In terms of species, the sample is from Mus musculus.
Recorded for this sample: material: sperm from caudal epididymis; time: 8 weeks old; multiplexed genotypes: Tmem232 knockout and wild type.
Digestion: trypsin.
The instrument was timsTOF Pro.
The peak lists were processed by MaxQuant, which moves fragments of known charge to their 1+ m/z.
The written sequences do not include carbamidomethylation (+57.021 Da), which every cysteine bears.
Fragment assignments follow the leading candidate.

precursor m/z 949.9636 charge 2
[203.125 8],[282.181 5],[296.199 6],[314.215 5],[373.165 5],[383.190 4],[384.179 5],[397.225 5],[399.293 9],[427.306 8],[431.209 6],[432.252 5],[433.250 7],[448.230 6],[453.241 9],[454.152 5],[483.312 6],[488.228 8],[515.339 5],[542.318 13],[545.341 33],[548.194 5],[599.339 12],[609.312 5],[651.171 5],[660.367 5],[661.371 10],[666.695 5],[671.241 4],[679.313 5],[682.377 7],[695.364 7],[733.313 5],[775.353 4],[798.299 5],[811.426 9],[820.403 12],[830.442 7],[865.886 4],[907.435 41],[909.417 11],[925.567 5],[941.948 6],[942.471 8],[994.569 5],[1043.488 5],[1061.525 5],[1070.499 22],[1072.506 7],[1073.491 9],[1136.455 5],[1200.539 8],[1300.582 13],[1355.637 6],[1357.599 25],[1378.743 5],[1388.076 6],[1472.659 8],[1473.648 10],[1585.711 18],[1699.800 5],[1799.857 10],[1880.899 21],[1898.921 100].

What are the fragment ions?
296.199: b3-18, 432.252: y3, 542.318: b5, 545.341: y4, 599.339: b6, 660.367: y5, 679.313: y11^2+, 682.377: b7-18, 811.426: b8-18, 820.403: y6, 907.435: y7, 1061.525: b10-18, 1070.499: y8, 1300.582: y10, 1357.599: y11, 1472.659: y12, 1585.711: y13, 1799.857: y15, 1898.921: precursor

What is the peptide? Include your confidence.
VTLLDGTEYSCDLEKR
Match probability: 0.99

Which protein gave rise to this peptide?
Band 4.1-like protein 2 (Epb41l2, O70318), residues 215 to 230.

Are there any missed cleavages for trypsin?
The enzyme failed to cut after K15, giving a count of 1.

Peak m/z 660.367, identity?
Peak at m/z 660.367, assigned y5: the last 5 residues (DLEKR), charge 1+.